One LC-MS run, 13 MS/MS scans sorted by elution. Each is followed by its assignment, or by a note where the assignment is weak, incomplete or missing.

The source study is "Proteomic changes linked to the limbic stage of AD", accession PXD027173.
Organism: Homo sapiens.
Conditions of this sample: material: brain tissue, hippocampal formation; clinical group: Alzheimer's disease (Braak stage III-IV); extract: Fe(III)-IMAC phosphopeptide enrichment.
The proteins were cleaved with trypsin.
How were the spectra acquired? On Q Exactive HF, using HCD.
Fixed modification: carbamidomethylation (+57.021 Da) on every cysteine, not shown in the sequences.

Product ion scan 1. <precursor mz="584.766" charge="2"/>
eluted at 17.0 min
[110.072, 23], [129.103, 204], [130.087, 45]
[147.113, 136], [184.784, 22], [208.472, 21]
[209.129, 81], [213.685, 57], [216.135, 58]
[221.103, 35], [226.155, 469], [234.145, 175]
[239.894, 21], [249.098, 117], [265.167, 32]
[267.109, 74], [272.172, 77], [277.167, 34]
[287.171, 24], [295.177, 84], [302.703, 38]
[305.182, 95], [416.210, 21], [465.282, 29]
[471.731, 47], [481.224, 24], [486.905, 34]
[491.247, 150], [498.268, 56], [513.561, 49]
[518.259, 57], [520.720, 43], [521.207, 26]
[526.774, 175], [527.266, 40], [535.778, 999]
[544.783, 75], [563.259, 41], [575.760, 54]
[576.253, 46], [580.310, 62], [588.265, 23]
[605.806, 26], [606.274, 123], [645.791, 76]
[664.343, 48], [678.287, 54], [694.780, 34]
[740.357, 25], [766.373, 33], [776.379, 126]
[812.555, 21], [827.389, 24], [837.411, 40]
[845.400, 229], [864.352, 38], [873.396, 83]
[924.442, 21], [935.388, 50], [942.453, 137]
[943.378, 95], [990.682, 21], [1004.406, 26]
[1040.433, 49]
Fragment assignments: no assignments
Call: not identified
Neutral mass: 1167.517 Da

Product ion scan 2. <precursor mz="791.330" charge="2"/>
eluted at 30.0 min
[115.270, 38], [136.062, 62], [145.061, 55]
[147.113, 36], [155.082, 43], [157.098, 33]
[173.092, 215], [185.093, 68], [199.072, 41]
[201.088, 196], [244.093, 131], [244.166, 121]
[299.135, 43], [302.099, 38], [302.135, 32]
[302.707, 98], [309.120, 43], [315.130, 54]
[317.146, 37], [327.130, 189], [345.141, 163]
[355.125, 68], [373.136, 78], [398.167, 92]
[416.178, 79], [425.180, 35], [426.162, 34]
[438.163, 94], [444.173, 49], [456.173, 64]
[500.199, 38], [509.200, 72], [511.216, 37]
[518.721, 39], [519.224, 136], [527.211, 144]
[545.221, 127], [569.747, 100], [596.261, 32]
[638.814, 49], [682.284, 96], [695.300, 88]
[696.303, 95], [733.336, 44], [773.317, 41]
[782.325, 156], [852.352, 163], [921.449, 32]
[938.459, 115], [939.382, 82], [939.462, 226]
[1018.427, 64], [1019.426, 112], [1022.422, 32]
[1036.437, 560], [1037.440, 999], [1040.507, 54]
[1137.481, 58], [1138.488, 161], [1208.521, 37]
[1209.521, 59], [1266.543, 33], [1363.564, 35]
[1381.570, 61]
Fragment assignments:
147.113	y1 +K
244.166	y2 +P
425.180	y3 +T[+79.9663]
852.352	y7
939.382	y8 +S
1036.437	y9 +P
518.721	y9²⁺
1137.481	y10 +T
1208.521	y11 +A
201.088	b2 +AE
373.136	b4 +DG
444.173	b5 +A
545.221	b6 +T
938.459	y9-H3PO4
1018.427	y9-H2O
355.125	b4-H2O
426.162	b5-H2O
527.211	b6-H2O
173.092	a2
345.141	a4
416.178	a5
157.098	internal-PS-CO
185.093	internal-PS
244.093	internal-NE
299.135	internal-PSN
302.099	internal-EDG
519.224	y9²⁺ isotope
939.462	y9-H3PO4 isotope
1019.426	y9-H2O isotope
1037.440	y9 isotope
1138.488	y10 isotope
1209.521	y11 isotope
Call: AEDGATPSPSNET[+79.9663]PK at M+1, probability 0.90
Mods: phosphorylation on T13 | Elemental formula: C61H98N17O30P | Share of listed intensity explained: 69% | Neutral mass: 1580.645 Da (M+1 peak)

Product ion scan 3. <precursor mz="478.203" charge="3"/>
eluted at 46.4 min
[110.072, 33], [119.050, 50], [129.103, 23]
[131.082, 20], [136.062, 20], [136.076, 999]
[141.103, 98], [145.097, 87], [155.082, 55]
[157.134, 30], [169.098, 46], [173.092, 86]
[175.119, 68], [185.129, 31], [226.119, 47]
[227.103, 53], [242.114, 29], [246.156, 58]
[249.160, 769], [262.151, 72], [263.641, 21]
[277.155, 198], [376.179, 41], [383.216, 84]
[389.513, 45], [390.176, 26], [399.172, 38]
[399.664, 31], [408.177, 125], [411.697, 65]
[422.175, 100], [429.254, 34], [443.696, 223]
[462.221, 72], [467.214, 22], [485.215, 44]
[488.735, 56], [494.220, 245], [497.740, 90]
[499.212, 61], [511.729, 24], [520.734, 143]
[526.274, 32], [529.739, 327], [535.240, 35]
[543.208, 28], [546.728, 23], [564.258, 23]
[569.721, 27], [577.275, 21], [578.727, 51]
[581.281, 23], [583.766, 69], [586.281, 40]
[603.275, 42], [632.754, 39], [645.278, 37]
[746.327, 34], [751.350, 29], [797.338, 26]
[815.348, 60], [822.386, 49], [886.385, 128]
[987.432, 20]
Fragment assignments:
175.119	y1 +R
246.156	y2 +A
383.216	y3 +H
645.278	y5 +M[+15.9949]D
746.327	y6 +T
543.208	y9²⁺ +TAS[+79.9663]
578.727	y10²⁺ +A
277.155	b2 +YL
581.281	y5-CH4SO
815.348	y7-H3PO4
408.177	y7-H3PO4²⁺
886.385	y8-H3PO4
443.696	y8-H3PO4²⁺
987.432	y9-H3PO4
494.220	y9-H3PO4²⁺
529.739	y10-H3PO4²⁺
546.728	y10-CH4SO²⁺
569.721	y10-H2O²⁺
586.281	y11-H3PO4²⁺
249.160	a2
145.097	internal-AT-CO
155.082	internal-AT-H2O
157.134	internal-LA-CO
173.092	internal-AT
185.129	internal-LA
110.072	imm. H
136.076	imm. Y
Call: YLATAS[+79.9663]TM[+15.9949]DHAR, probability 0.95
Mods: phosphorylation on S6 and oxidation on M8 | Elemental formula: C56H90N17O23PS | Share of listed intensity explained: 69% | Neutral mass: 1431.587 Da

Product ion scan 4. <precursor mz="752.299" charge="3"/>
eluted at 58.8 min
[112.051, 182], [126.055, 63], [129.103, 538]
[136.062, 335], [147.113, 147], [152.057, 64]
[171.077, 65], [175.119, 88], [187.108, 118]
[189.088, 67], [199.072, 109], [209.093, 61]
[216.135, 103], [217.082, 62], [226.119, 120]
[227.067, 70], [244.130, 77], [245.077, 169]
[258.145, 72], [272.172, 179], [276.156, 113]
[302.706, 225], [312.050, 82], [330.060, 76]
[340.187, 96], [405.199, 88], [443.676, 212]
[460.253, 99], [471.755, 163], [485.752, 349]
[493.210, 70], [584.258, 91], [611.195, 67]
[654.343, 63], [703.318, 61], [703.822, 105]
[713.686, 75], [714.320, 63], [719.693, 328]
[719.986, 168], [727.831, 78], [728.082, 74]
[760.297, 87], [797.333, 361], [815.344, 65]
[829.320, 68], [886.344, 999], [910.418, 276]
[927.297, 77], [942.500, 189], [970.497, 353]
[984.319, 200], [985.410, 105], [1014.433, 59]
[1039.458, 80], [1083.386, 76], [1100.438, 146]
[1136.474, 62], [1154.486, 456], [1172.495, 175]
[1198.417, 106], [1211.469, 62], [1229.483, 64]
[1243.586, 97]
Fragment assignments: no assignments
Call: no peptide assigned
Neutral mass: 2253.875 Da

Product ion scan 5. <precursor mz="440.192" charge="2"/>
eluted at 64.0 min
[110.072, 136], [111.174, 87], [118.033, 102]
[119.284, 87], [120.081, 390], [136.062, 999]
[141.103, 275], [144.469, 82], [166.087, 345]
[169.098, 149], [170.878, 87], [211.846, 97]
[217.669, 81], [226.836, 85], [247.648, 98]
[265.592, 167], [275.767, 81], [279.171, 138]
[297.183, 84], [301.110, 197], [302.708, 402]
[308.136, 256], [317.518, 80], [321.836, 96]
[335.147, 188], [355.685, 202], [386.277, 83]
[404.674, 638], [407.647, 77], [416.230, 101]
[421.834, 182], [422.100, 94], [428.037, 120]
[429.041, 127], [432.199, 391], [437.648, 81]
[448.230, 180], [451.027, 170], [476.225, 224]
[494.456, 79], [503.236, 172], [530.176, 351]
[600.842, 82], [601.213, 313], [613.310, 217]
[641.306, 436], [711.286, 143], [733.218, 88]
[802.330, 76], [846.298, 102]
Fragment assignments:
416.230	y4
711.286	y6 +S[+79.9663]Q
404.674	y7²⁺ +P
169.098	b2 +AP
613.310	y6-H3PO4
355.685	y7-H3PO4²⁺
141.103	a2
Call: APS[+79.9663]QSGPR, probability 0.25; else APSQS[+79.9663]GPR, probability 0.05
Neutral mass: 878.369 Da

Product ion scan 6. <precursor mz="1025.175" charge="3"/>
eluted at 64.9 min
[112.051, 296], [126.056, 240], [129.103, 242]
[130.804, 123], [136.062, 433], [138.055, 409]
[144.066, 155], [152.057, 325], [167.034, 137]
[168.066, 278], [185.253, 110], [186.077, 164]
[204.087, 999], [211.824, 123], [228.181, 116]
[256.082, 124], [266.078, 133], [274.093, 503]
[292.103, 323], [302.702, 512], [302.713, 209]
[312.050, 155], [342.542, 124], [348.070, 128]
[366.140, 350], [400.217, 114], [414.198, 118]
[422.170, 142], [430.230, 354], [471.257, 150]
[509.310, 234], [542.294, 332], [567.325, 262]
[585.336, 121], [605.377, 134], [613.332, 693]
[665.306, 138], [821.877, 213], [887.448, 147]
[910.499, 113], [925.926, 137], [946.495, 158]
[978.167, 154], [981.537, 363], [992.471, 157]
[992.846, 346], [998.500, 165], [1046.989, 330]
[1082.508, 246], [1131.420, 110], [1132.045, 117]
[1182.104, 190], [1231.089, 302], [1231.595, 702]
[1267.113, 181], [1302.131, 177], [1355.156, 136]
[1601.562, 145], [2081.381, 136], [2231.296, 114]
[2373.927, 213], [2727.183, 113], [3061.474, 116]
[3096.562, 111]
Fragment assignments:
430.230	y4
887.448	y9
821.877	y16²⁺
1046.989	y21²⁺
1082.508	y22²⁺ +A
1132.045	y23²⁺ +V
1231.089	y25²⁺ +PT
1302.131	y27²⁺ +AA
400.217	b4
471.257	b5 +A
542.294	b6 +A
613.332	b7 +A
910.499	b10 +PTV
981.537	b11 +A
129.103	y1-H2O
1182.104	y25-H3PO4²⁺
585.336	a7
1231.595	y25²⁺ isotope
Call: KAEAAAAPTVAPGPAQPGHVS[+79.9663]PTPATTSPGEK, probability 0.75; else KAEAAAAPTVAPGPAQPGHVSPT[+79.9663]PATTSPGEK, probability 0.10
Neutral mass: 3072.503 Da

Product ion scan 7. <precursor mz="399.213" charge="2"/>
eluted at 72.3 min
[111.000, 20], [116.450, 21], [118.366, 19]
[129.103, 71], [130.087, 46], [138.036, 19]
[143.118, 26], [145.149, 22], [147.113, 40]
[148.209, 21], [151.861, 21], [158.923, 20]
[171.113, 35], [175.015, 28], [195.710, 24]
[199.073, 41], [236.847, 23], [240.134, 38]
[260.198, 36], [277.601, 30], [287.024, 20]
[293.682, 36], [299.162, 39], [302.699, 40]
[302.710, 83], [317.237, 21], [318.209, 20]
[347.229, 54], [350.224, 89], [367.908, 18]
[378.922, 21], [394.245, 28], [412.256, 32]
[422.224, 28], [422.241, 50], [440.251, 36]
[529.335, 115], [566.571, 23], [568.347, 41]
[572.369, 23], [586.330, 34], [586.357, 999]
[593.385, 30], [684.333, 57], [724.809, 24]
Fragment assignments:
147.113	y1 +K
260.198	y2 +L
347.229	y3 +S
684.333	y6 +GS[+79.9663]L
171.113	b2 +LG
129.103	y1-H2O
130.087	y1-NH3
529.335	y5-H3PO4
586.357	y6-H3PO4
293.682	y6-H3PO4²⁺
240.134	b3-H3PO4
440.251	b5-H3PO4
143.118	a2
350.224	prec-H3PO4²⁺
Call: LGS[+79.9663]LSLK, probability 0.95
Mods: phosphorylation on S3 | Elemental formula: C32H61N8O13P | Share of listed intensity explained: 65% | Neutral mass: 796.411 Da

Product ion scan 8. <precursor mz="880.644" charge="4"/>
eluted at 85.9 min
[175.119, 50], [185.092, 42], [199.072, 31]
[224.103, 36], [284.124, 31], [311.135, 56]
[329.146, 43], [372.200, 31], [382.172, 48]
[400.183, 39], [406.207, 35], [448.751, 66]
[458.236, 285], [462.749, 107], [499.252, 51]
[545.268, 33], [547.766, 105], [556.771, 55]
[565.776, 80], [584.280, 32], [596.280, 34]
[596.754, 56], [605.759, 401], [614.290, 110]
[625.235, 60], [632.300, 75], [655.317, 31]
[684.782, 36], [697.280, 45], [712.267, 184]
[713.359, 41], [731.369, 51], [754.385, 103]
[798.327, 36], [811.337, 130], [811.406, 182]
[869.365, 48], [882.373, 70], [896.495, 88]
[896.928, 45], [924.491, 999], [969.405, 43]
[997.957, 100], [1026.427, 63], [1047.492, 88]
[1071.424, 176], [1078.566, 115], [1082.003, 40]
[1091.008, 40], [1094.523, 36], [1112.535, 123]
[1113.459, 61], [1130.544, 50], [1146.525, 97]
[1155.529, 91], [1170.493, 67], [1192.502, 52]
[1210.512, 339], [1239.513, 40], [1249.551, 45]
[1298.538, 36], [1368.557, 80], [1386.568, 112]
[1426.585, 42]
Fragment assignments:
175.119	y1 +R
458.236	y4 +PGE
625.235	y5 +S[+79.9663]
712.267	y6 +S
811.337	y7 +V
882.373	y8 +A
969.405	y9 +S
1026.427	y10 +G
1113.459	y11 +S
1210.512	y12 +P
605.759	y12²⁺
1426.585	y14 +SE
1298.538	y27²⁺
372.200	b4
584.280	b6 +PD
655.317	b7 +A
754.385	b8 +V
811.406	b9 +G
406.207	b9²⁺
924.491	b10 +L
462.749	b10²⁺
1078.566	b12 +PG
896.928	b20²⁺
997.957	b22²⁺ +SD
1047.492	b23²⁺ +V
1091.008	b24²⁺ +S
1155.529	b25²⁺ +E
614.290	y6-H3PO4
713.359	y7-H3PO4
1112.535	y12-H3PO4
1192.502	y12-H2O
556.771	y12-H3PO4²⁺
596.754	y12-H2O²⁺
1249.551	y27-H3PO4²⁺
1082.003	b24-H2O²⁺
1146.525	b25-H2O²⁺
896.495	a10
185.092	internal-PS
284.124	internal-PDA
329.146	internal-PSGS
400.183	internal-PSGSA
499.252	internal-PSGSAV
Call: SAGRPDAVGLPGPGGSEDTASDVSEPSGSAVSS[+79.9663]PGER, probability 0.75; else SAGRPDAVGLPGPGGSEDTASDVSEPSGSAVS[+79.9663]SPGER, probability 0.20
Neutral mass: 3518.547 Da

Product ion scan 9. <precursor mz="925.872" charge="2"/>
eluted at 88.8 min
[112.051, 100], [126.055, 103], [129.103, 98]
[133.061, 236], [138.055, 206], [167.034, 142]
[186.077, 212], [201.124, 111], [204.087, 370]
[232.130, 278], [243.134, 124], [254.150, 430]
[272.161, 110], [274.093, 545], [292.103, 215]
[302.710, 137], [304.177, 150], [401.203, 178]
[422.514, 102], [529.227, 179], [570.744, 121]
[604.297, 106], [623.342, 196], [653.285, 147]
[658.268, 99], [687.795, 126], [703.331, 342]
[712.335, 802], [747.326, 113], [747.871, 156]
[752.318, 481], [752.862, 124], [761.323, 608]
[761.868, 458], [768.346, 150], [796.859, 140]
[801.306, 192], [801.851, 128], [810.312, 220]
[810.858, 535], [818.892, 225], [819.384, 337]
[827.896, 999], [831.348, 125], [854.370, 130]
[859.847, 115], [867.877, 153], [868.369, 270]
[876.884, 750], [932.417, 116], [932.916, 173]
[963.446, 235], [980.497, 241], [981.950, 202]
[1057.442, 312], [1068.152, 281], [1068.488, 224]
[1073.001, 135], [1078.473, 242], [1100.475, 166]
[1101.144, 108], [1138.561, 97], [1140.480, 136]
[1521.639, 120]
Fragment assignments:
133.061	y1 +N
232.130	y2 +V
304.177	b2 +FR
963.446	b7
1078.473	b8 +D
810.312	b13²⁺
859.847	b14²⁺ +V
623.342	b5-H3PO4
980.497	b8-H3PO4
1138.561	b10-H3PO4
653.285	b11-H3PO4²⁺
1521.639	b13-H3PO4
761.323	b13-H3PO4²⁺
801.306	b13-H2O²⁺
810.858	b14-H3PO4²⁺
876.884	prec-H3PO4²⁺
Call: FRIS[+79.9663]HELDSAS[+79.9663]SEVN, probability 0.85; else FRIS[+79.9663]HELDSASS[+79.9663]EVN, probability 0.10; else FRIS[+79.9663]HELDS[+79.9663]ASSEVN, probability 0.05
Mods: phosphorylation on S4 and phosphorylation on S11 | Elemental formula: C71H113N21O33P2 | Share of listed intensity explained: 29% | Neutral mass: 1849.729 Da

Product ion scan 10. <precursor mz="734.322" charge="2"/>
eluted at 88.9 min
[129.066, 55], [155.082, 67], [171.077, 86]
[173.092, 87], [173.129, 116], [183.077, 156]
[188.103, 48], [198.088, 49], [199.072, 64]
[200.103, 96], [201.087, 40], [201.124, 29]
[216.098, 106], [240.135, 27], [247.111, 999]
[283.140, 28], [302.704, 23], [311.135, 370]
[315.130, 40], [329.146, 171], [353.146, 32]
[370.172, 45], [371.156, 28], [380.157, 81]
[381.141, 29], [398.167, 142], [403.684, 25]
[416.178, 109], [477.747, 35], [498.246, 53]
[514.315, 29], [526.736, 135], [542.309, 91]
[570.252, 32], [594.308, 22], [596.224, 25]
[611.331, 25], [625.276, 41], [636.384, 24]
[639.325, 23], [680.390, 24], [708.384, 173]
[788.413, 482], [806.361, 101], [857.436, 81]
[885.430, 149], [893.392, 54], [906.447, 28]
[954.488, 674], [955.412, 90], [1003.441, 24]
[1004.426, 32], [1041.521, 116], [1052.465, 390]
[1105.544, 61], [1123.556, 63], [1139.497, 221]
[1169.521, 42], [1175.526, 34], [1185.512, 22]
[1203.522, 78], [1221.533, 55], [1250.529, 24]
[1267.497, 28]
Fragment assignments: no assignments
Call: no peptide assigned
Neutral mass: 1466.629 Da

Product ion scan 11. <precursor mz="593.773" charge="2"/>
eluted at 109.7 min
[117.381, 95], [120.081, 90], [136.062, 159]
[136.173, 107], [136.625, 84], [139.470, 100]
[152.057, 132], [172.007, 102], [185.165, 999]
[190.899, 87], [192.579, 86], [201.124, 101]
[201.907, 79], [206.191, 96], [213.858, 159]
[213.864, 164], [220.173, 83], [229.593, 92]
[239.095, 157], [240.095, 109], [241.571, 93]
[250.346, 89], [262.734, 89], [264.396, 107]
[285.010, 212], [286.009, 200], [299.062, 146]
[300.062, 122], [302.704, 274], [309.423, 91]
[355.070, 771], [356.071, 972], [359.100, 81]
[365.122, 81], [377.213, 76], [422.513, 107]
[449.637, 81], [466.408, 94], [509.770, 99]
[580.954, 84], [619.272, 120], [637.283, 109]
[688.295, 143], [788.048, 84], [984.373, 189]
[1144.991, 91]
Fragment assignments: no assignments
Call: no confident match
Neutral mass: 1185.531 Da

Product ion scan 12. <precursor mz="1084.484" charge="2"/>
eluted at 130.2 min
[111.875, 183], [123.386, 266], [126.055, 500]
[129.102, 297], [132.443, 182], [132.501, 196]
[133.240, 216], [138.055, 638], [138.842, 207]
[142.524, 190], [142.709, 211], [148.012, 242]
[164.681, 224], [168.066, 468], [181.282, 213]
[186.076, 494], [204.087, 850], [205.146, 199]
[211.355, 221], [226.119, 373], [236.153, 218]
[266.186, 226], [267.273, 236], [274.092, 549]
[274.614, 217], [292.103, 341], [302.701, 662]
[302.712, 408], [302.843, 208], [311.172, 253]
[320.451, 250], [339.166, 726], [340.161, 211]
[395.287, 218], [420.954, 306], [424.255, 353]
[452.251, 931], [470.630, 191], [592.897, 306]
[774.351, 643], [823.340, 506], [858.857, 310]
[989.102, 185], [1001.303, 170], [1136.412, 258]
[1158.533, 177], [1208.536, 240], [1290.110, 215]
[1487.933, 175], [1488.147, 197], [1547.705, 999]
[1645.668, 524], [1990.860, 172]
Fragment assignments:
1136.412	y9
1645.668	y14
823.340	y14²⁺
858.857	y15²⁺ +A
339.166	b3 +[-17.0265]-QNL
452.251	b4 +L
129.102	y1-H2O
1208.536	y11-H3PO4
774.351	y14-H3PO4²⁺
311.172	a3
424.255	a4
340.161	internal-PQN
Call: [-17.0265]-QNLLAPQNAVSSEET[+79.9663]NDFK, probability 0.40; else [-17.0265]-QNLLAPQNAVS[+79.9663]SEETNDFK, probability 0.30; else [-17.0265]-QNLLAPQNAVSS[+79.9663]EETNDFK, probability 0.20
Neutral mass: 2166.953 Da

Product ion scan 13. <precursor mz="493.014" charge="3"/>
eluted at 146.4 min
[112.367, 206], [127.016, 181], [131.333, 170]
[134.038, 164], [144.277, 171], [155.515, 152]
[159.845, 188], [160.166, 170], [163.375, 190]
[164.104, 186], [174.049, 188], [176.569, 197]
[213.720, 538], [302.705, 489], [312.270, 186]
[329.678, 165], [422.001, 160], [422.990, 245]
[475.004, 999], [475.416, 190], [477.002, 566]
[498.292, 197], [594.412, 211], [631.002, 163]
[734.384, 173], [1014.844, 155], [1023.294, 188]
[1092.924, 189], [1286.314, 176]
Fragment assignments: no assignments
Call: unknown
Neutral mass: 1476.020 Da